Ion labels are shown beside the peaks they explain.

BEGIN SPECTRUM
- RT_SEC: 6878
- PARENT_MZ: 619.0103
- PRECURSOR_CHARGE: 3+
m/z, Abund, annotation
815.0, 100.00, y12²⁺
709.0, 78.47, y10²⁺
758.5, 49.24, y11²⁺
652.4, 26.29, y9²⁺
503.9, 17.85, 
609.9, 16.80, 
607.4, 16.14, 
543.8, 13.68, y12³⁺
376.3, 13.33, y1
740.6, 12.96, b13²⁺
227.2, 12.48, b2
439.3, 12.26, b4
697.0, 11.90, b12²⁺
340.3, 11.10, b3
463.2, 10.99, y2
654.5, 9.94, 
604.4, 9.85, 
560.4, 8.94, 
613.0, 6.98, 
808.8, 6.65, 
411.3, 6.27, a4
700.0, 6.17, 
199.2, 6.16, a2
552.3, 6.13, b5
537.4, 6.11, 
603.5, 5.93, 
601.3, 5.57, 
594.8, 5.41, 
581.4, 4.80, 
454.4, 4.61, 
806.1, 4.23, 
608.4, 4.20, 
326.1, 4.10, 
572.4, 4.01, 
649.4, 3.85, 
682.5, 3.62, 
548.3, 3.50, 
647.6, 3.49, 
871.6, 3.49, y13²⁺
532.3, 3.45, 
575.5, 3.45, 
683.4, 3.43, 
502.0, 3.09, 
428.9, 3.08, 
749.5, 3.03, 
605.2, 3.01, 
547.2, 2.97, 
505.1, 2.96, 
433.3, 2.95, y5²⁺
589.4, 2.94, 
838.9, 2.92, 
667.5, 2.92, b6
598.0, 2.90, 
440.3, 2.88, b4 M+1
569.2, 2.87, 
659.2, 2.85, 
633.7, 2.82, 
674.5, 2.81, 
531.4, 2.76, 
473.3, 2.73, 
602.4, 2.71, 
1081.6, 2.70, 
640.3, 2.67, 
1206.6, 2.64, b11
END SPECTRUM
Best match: ILLVIDDAHTDWSK[TMT6plex] (prob. 99%)
Mods: a TMT 6/10/11-plex tag on K14
Elemental formula: C82[13C]4H136N19[15N]O25
Calculated mass: 1854.0090 Da
Share of listed intensity explained: 63%
Bond coverage: 10 of 13
Source protein: Synapsin-3 (SYN3, O14994)
Residues: 93-106
Neutral mass: 1854.009 Da
Stretches of unproven order: D7-H9, T10-D11

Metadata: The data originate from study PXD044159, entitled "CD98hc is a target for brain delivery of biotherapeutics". The sample was obtained from Homo sapiens. Cleavage enzyme: trypsin. Fragment spectra were generated by CID and measured on Orbitrap Fusion. The fragment scans are low resolution (about ±0.5 m/z).